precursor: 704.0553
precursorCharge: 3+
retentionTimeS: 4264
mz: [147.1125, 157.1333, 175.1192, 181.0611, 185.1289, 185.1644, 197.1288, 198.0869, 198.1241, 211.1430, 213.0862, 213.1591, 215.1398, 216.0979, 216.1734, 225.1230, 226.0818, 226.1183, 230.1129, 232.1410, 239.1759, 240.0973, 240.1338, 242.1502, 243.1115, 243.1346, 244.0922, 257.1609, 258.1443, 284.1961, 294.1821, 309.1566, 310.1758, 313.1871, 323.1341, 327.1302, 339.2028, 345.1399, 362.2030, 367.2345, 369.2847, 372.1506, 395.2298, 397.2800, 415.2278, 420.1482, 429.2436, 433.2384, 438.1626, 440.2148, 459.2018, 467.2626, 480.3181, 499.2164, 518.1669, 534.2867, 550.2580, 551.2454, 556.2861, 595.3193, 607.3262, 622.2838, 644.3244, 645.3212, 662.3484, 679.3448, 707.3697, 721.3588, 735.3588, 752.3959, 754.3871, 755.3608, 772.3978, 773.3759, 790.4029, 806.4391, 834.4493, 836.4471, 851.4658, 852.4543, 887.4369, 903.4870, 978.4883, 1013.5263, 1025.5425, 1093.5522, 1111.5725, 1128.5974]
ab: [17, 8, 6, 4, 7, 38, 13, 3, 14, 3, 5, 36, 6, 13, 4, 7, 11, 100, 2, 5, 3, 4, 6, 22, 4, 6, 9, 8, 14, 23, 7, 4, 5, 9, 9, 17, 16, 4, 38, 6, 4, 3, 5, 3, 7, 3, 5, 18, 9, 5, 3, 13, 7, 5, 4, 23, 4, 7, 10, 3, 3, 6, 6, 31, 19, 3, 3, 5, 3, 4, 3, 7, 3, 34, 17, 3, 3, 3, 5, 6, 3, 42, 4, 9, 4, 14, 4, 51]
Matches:
* LVALQNETLPQLQQTASQK - 99%
Modified residues: none | Calculated mass: 2109.1430 Da | Mass error: +0.5 ppm | Bonds covered: 11 of 18 | Measured neutral mass: 2109.144 Da | Residues whose order the peaks leave open: L1-V2, Q5-L9, P10-Q11, S17-Q18
Fragment ions: 147.1125 -> y1; 157.1333 -> int AL-CO; 185.1289 -> int AL; 185.1644 -> a2; 197.1288 -> int TL-H2O; 198.0869 -> int SQ-H2O; 198.1241 -> int PQ-CO; 211.1430 -> int LP; 213.1591 -> b2; 215.1398 -> int TL; 216.0979 -> int SQ; 226.0818 -> int NE-H2O; 226.1183 -> int PQ; 230.1129 -> int QT; 242.1502 -> int LQ; 244.0922 -> int NE; 257.1609 -> y2-H2O; 258.1443 -> y2-NH3; 284.1961 -> b3; 313.1871 -> int ALQ; 327.1302 -> int NET-H2O; 339.2028 -> int LPQ; 345.1399 -> int NET; 362.2030 -> y3; 369.2847 -> a4; 372.1506 -> int QNE; 397.2800 -> b4; 415.2278 -> y4-H2O; 433.2384 -> y4; 467.2626 -> int PQLQ; 534.2867 -> y5; 556.2861 -> y10-NH3²⁺; 595.3193 -> int PQLQQ; 645.3212 -> y6-NH3; 662.3484 -> y6; 772.3978 -> y7-H2O; 773.3759 -> y7-NH3; 790.4029 -> y7; 851.4658 -> b8-H2O; 903.4870 -> y8; 1013.5263 -> y9-H2O; 1111.5725 -> y10-NH3; 1128.5974 -> y10

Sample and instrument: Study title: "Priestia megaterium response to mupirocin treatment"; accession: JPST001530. This sample is of Priestia megaterium NBRC 15308 = ATCC 14581 origin. Conditions of this sample: strain: NBRC 15308 (ATCC 14581). The digestion used trypsin. Instrument for these spectra: Q Exactive.